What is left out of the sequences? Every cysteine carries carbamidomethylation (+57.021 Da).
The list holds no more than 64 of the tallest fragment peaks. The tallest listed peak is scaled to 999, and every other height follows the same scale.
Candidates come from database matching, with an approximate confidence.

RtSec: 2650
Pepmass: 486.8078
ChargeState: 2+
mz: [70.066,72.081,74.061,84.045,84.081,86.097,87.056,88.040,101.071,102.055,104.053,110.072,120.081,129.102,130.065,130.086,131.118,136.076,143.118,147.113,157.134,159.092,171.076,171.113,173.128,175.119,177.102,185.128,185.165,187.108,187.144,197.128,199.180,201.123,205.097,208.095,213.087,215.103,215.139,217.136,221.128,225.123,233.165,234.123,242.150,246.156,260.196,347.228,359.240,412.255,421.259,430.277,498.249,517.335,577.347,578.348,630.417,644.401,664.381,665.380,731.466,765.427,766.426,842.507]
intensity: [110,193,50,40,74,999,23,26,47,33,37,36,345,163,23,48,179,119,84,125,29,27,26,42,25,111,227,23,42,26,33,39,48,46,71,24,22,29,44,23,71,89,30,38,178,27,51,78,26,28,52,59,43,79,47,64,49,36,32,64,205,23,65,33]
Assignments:
147.113	y(1)
260.196	y(2)
347.228	y(3)
517.335	y(5)
630.417	y(6)
731.466	y(7)
242.150	b(2)
129.102	y(1)-H2O
130.086	y(1)-NH3
421.259	y(8)-H2O++
225.123	b(2)-NH3
74.061	T immonium
84.045	Q-NH3 immonium
84.081	K-NH3 immonium
86.097	L/I immonium
101.071	Q immonium
Interpretation: LQTLGLSLK
Confidence in the match: very high, 99%
PTMs: none; Formula: C44H81N11O13; Error: -0.5 ppm; Explained intensity: 45%; Neutral mass: 971.601 Da; Order taken from the database: L1-Q2, G5-L6

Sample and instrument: Peptides were generated by digestion with trypsin.